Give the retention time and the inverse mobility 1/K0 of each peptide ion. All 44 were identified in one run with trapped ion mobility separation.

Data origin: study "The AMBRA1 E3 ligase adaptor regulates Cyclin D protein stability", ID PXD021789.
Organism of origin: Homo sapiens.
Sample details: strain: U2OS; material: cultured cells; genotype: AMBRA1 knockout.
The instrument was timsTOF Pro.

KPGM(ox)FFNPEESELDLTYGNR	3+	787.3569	22.8	0.938
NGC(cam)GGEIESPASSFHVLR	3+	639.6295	18.7	0.931
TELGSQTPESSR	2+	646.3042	5.4	0.930
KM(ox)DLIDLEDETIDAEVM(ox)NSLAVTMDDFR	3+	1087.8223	38.2	1.087
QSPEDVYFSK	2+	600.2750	13.4	0.912
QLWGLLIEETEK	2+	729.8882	29.1	1.027
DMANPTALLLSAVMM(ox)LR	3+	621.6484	45.2	0.958
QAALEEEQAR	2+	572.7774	4.6	0.884
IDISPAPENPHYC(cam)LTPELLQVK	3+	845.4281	26.4	1.018
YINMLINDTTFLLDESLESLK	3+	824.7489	43.8	1.042
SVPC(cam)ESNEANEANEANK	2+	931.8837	6.5	1.089
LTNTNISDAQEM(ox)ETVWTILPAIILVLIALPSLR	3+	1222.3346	47.4	1.191
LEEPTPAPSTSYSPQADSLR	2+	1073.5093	17.3	1.209
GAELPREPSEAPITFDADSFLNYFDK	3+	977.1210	34.5	1.042
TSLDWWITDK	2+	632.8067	25.1	0.931
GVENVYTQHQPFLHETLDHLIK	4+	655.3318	23.8	0.884
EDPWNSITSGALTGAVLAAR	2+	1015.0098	31.6	1.198
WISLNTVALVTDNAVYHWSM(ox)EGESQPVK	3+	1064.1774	36.0	1.079
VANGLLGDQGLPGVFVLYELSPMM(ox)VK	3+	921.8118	40.9	1.157
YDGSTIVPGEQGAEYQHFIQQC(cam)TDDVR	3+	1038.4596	23.3	1.043
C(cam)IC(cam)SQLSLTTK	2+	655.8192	15.5	0.966
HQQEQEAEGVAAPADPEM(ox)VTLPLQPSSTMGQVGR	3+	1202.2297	23.6	1.114
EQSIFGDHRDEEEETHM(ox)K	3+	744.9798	8.4	0.948
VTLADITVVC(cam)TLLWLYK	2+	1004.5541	44.5	1.200
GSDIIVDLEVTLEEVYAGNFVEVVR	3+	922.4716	47.0	1.151
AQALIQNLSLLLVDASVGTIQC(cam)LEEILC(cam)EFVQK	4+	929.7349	47.5	1.123
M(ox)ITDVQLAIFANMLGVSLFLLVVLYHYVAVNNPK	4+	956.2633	47.5	1.166
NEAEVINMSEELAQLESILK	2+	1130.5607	40.3	1.254
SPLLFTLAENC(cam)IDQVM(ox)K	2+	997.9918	32.8	1.173
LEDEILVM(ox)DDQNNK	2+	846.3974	14.4	1.061
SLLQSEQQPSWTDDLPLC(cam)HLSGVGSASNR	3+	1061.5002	28.4	1.067
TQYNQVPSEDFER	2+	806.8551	14.4	1.029
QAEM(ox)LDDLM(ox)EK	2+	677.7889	11.0	0.979
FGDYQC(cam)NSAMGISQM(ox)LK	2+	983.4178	19.5	1.144
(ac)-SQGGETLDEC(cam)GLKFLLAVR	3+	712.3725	39.4	0.946
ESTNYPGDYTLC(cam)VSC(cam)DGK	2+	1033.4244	17.6	1.185
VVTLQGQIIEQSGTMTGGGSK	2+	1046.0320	20.1	1.199
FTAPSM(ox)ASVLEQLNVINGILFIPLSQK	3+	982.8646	44.1	1.158
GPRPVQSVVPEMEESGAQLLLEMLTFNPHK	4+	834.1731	41.2	1.018
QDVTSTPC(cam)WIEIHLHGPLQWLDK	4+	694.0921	32.2	0.900
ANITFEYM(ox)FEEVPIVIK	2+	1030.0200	32.0	1.223
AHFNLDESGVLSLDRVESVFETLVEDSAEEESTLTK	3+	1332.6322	44.3	1.249
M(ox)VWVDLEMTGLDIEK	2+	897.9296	30.1	1.122
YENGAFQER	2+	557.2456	6.9	0.888